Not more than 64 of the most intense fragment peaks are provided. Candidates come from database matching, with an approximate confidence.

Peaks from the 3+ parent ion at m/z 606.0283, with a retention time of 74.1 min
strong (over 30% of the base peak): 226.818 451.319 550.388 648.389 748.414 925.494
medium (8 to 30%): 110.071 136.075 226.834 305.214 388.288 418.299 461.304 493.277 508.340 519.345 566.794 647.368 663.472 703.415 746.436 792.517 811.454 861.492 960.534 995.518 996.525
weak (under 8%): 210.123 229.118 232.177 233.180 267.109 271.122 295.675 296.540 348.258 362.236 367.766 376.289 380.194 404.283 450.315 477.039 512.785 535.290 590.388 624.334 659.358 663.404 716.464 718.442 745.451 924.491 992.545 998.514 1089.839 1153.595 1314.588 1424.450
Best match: [TMTpro]-ITEYNVELVK[TMTpro], 0.99
Calculated monoisotopic mass: 1815.0639 Da
Bonds covered: 9 of 9
Measured neutral mass: 1815.063 Da
Stretches of unproven order: none
Labelled peaks:
y1 451.319
y2 550.388
y3 663.472
y4 792.517
b1 418.299
b2 519.345
b3 648.389
b4 811.454
b5 925.494
b7 1153.595
imm. Y 136.075
cleaved tag 305.214

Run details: Proteins were subjected to digestion with trypsin. Instrument: Orbitrap Fusion Lumos.